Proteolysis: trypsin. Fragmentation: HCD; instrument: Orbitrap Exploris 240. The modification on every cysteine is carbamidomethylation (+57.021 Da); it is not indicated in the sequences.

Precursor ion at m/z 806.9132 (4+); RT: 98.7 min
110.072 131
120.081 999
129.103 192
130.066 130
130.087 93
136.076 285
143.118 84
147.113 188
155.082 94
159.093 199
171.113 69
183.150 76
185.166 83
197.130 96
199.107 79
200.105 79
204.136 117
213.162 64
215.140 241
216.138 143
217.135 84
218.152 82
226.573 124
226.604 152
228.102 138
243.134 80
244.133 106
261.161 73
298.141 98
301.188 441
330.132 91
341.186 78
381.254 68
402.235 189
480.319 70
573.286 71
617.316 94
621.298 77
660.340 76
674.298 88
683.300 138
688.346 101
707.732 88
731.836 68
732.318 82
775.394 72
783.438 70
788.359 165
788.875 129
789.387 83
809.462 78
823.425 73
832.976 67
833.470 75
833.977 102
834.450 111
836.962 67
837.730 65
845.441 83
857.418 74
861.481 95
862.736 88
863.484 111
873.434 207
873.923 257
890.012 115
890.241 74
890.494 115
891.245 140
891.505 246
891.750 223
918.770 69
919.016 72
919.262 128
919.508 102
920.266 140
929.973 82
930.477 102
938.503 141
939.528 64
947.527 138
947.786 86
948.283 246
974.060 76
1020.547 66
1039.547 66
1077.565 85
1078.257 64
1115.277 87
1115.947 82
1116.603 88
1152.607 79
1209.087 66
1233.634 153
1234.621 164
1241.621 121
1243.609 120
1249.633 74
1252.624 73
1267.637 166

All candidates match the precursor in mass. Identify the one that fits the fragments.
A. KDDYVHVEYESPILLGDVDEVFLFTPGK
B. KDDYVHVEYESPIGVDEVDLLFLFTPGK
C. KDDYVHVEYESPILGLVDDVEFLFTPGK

C.

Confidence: confident
Annotation:
110.072: imm. H
120.081: imm. F
129.103: y1-H2O
130.087: y1-NH3
136.076: imm. Y
147.113: y1
204.136: y2
216.138: a2
244.133: b2
301.188: y3
330.132: int. VDD
381.254: int. PILG
402.235: y4
621.298: b5
674.298: b11-H2O²⁺
683.300: b11²⁺
731.836: b12²⁺
788.359: b13²⁺
809.462: y7
857.418: b7
873.434: b15²⁺
929.973: b16²⁺
930.477: b16²⁺ 13C
938.503: y8
1020.547: y9-NH3
1152.607: y10
1249.633: y11-H2O
1267.637: y11